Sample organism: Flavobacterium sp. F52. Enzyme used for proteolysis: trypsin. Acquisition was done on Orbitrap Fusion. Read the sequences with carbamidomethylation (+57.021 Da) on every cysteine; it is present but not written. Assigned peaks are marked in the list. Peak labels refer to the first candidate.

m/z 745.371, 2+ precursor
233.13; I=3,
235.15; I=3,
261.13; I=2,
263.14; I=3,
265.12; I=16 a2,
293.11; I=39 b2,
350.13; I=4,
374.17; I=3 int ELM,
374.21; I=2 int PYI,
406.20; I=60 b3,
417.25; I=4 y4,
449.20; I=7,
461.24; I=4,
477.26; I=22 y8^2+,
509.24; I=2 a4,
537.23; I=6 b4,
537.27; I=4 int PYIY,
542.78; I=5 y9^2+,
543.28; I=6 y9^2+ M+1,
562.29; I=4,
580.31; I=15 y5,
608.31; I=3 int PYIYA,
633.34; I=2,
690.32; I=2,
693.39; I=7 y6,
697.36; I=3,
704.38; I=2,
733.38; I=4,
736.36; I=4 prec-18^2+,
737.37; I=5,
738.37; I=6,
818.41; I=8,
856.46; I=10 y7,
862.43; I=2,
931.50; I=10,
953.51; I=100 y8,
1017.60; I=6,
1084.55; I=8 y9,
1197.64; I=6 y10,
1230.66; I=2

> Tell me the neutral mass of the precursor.
1488.727 Da, which is the difference m/z − 1.00728 multiplied by 2.

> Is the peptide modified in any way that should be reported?
No reportable modification.

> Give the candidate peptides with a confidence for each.
YELMPYIYAQAK, almost certain

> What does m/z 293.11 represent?
m/z: 293.11 | Ion: b2 | Description: the first 2 residues (YE), charge 1+